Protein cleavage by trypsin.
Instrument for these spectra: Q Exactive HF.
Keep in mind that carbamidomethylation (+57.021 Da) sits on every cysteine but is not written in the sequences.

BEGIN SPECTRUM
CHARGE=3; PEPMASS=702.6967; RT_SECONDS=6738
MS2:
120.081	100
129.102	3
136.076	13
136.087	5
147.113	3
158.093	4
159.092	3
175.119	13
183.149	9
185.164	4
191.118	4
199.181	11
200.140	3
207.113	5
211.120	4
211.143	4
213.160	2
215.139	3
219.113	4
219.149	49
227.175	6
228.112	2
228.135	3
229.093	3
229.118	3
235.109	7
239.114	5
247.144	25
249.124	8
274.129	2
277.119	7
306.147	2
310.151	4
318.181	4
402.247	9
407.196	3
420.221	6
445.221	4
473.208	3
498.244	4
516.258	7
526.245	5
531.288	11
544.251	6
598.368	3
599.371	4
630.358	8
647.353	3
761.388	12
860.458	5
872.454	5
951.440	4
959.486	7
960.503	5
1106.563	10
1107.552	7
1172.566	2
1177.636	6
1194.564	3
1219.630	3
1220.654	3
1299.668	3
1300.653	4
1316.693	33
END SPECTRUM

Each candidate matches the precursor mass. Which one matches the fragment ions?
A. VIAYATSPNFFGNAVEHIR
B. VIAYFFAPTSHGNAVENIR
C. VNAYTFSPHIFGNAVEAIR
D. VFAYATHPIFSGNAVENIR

The answer is VFAYATHPIFSGNAVENIR, option D. For the b and y ions, the match counts are 2 for A, 6 for B, 1 for C and 11 for D.

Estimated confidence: 0.99
Marked peaks:
120.081 imm(F)
136.076 imm(Y)
158.093 y(1)-NH3
175.119 y(1)
183.149 int. PI-CO
191.118 int. FA-CO
200.140 int. NI-CO
207.113 int. AY-CO
211.120 int. TH-CO
211.143 int. PI
219.113 int. FA
219.149 a(2)
228.135 int. NI
229.118 int. VE
235.109 int. AY
239.114 int. TH
247.144 b(2)
306.147 int. AYA
310.151 int. ATH
318.181 b(3)
402.247 y(3)
531.288 y(4)
630.358 y(5)
872.454 y(8)
959.486 y(9)
1106.563 y(10)
1219.630 y(11)
1299.668 y(12)-NH3
1316.693 y(12)